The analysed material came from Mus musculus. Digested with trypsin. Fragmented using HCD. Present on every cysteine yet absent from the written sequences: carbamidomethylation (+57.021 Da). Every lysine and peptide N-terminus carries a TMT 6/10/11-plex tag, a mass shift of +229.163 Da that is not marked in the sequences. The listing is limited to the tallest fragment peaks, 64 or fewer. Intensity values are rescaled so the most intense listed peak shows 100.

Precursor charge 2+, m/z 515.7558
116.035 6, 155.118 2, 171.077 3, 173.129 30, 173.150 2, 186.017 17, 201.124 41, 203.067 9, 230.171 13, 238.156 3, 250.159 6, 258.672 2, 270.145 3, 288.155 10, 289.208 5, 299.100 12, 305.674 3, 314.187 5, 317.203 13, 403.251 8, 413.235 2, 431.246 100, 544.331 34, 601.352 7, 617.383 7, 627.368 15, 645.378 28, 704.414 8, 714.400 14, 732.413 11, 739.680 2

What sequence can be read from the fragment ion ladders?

The precursor m/z of 515.7558 at charge 2+ translates to a neutral mass of 1029.497 Da.

Take a proton (1.007) as the start and read the b series from the N-terminus:
b1 317.203: +316.196 = S with the terminal +229.16
b2 431.246: +114.043 = N
b3 544.331: +113.085 = L/I
b4 645.378: +101.047 = T
b5 732.413: +87.035 = S
From the final b ion to the whole peptide (MH+ minus water): 280.08 = unidentified residues

Reading, N- to C-terminus: SNLTS[280.08 Da] (unresolved stretches are given as masses). I and L are not distinguished.

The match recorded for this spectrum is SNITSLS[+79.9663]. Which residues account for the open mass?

280.08: LS[+79.9663], 280.082 by calculation
Whole peptide: calculated 1029.495 Da, measured 1029.497.

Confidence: confident
Fragment assignments: y1 186.02 | y2 299.10 | b1 317.20 | b2 431.25 | b3 544.33 | b4 645.38 | b5 732.41 | y2-H3PO4 201.12 | y3-H3PO4 288.16 | b2-H2O 413.24 | b4-H2O 627.37 | b5-H2O 714.40 | a1 289.21 | a2 403.25 | a4 617.38 | a5 704.41 | whole tag 230.17